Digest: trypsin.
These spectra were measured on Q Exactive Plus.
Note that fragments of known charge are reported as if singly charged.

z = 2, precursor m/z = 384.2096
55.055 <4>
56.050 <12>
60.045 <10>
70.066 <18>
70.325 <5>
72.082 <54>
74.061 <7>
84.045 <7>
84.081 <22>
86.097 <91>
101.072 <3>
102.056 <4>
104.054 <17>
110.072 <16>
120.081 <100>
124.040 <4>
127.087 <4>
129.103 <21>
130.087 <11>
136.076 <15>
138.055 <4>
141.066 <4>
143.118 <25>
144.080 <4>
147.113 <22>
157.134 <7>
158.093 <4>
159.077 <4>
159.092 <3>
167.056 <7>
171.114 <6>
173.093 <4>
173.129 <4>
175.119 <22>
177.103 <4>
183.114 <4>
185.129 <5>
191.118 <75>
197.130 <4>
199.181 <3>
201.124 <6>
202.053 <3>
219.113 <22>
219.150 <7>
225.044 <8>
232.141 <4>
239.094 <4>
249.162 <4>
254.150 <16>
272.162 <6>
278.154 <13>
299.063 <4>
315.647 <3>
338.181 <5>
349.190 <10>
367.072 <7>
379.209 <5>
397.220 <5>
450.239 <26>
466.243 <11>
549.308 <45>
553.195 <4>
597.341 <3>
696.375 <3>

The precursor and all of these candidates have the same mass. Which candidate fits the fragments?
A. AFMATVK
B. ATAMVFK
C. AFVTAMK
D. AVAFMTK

C, namely AFVTAMK. b and y ions matched: 4 for A, 3 for B, 7 for C and 4 for D.

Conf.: 99%
Fragment annotation: imm. V (72.082) | imm. T (74.061) | imm. K-NH3 (84.081) | imm. M (104.054) | imm. F (120.081) | y1-H2O (129.103) | y1-NH3 (130.087) | y1 (147.113) | int(TA) (173.093) | int(VT-CO) (173.129) | int(VT-H2O) (183.114) | a2 (191.118) | int(VT) (201.124) | b2 (219.113) | int(VTA-H2O) (254.150) | int(VTA) (272.162) | y2 (278.154) | y3 (349.190) | y4 (450.239) | y5 (549.308) | y6 (696.375)